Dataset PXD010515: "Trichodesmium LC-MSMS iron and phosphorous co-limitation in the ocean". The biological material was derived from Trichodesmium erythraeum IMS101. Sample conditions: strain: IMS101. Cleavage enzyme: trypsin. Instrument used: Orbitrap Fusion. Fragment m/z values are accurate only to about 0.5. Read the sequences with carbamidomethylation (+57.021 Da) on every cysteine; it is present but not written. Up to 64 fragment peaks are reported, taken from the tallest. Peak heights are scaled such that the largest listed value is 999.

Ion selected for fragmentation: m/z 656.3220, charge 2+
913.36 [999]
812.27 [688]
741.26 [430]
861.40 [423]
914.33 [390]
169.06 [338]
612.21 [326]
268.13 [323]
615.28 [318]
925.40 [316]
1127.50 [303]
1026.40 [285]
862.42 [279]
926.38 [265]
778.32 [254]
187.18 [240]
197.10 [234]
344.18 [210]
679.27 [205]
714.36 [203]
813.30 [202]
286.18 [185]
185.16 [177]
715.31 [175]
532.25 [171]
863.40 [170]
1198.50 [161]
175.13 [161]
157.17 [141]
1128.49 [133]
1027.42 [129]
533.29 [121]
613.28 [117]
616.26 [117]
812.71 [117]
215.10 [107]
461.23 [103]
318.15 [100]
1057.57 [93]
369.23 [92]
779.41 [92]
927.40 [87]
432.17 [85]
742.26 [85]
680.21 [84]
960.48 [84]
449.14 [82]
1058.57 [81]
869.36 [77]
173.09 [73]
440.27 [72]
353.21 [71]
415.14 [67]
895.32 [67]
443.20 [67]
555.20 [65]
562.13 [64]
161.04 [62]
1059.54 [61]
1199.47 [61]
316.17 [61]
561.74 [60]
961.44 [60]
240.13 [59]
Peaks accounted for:
157.17  a2 or y1-H2O
175.13  y1
185.16  b2
268.13  b3-H2O
286.18  b3
318.15  y2-NH3
432.17  y3-NH3
449.14  y3
555.20  y9-H2O^2
612.21  y4
613.28  y4 13C
741.26  y5
742.26  y5 13C
812.27  y6
895.32  y7-H2O
913.36  y7
914.33  y7 13C
960.48  b9-NH3
961.44  b9-NH3 13C
1026.40  y8
1027.42  y8 13C
1127.50  y9
1128.49  y9 13C
1198.50  y10
1199.47  y10 13C
Possible sequences: {"IATLTAEYNCR": "99%"}
Modified residues: only the fixed ones
Theoretical neutral mass: 1310.6289 Da
Protein: Nucleotide-diphospho-sugar transferase domain-containing protein (Tery_1488, Q115P8)
Protein positions: 391-401
Organism: Trichodesmium erythraeum